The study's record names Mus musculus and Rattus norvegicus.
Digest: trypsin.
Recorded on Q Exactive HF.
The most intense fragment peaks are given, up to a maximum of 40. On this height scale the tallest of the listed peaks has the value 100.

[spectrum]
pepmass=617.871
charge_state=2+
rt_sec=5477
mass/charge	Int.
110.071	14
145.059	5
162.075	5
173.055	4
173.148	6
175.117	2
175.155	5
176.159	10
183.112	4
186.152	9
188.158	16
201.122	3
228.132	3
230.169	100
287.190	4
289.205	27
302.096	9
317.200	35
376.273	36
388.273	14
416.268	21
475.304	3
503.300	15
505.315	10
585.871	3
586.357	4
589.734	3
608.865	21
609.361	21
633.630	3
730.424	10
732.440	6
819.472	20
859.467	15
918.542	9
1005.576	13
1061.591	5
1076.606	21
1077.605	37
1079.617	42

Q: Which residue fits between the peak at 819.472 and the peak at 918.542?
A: A difference of 99.070 is observed; it matches valine (V), residue mass 99.068.

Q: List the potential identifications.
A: (+229.16)-SVVASGEK(+229.16)
Confidence: 0.90

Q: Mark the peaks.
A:
internal SG	145.059
tag ion	230.169
a1	289.205
b1	317.200
y1	376.273
a2	388.273
b2	416.268
y2	505.315
prec-18(2+)	608.865
prec-17(2+)	609.361
b6	730.424
y6	819.472
b7	859.467
y7	918.542

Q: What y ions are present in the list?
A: y1, y2, y6 and y7.

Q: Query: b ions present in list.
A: b1, b2, b6 and b7.

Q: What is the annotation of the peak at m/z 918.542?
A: m/z 918.542 is assigned as y7, that is, the last 7 residues (VVASGEK), charge 1+.